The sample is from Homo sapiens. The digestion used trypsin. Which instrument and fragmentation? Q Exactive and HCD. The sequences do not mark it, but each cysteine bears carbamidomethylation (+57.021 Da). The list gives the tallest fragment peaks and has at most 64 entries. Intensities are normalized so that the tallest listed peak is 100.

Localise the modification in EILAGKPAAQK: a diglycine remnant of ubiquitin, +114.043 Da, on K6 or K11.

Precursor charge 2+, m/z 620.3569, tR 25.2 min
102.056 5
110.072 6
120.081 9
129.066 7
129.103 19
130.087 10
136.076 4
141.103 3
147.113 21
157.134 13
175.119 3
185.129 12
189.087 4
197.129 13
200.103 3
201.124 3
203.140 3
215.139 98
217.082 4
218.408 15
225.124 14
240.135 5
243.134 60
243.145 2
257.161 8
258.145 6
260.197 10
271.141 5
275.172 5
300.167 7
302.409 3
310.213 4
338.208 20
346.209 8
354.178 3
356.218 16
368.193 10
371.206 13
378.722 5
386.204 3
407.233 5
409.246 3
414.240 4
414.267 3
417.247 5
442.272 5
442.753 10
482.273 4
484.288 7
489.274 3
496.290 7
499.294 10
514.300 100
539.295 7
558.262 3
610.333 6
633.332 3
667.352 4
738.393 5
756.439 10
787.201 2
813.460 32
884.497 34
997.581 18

Site = K6; peptide = EILAGK[GG]PAAQK. The modification must be on K6, not on K11, to fit y1 at 147.113, y2 at 275.172 and y5 at 514.300.

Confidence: 99%
Explained peaks:
514.300 → y5
215.139 → a2
243.134 → b2
884.497 → y8
813.460 → y7
147.113 → y1
338.208 → b3-H2O
129.103 → y1-H2O
997.581 → y9
356.218 → b3
225.124 → b2-H2O
157.134 → int(LA-CO)
371.206 → int(AGK[GG])
185.129 → int(LA)
130.087 → y1-NH3
756.439 → y6
368.193 → int(PAAQ)
499.294 → y9++
442.753 → y8++
346.209 → y3
257.161 → y2-H2O
129.066 → int(AG)
300.167 → int(GK[GG])
484.288 → int(LAGK[GG])
258.145 → y2-NH3
407.233 → y7++
271.141 → int(AAQ)
378.722 → y6++
275.172 → y2
102.056 → a1
240.135 → int(PAA)
417.247 → y4
482.273 → int(K[GG]PAA)
200.103 → int(AQ)
409.246 → b4-H2O